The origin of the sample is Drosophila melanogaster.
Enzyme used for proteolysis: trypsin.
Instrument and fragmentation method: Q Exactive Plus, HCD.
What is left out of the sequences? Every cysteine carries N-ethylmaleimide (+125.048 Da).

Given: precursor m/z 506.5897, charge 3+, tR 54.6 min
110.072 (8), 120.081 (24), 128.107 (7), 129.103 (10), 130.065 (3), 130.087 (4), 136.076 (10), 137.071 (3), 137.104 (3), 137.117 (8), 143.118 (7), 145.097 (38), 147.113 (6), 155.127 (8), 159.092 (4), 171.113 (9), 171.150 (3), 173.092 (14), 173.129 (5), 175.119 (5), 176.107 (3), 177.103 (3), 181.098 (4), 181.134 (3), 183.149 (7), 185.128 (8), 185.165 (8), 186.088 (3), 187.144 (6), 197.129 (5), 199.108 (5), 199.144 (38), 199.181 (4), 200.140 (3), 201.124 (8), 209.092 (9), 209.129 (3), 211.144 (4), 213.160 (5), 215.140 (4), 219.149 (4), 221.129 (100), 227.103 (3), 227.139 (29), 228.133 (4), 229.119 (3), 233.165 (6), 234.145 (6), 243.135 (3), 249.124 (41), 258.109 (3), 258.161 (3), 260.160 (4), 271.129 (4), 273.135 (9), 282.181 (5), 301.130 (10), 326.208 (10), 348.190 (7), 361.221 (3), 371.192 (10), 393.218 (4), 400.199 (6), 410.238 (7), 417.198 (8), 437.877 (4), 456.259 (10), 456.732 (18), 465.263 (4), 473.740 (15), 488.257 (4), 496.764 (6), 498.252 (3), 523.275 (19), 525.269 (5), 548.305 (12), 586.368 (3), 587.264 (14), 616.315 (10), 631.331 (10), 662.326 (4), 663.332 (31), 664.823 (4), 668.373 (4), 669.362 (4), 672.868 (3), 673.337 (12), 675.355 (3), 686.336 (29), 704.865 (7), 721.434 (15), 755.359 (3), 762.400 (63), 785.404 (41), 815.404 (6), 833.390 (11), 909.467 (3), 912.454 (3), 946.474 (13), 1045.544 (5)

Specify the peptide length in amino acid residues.
The peptide is 13 residues long.

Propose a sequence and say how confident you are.
1. TANWVLGNHDQPR[Label:13C(6)15N(4)] 99%

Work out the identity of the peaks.
145.097  a2
523.275  y9++
473.740  y8++
173.092  b2
946.474  y8
673.337  y11++
833.390  y7
616.315  y10++
110.072  H immonium
185.128  y1
417.198  y7++
410.238  y3
282.181  y2
1045.544  y9
525.269  y4
159.092  W immonium
664.823  y11-NH3++
662.326  y5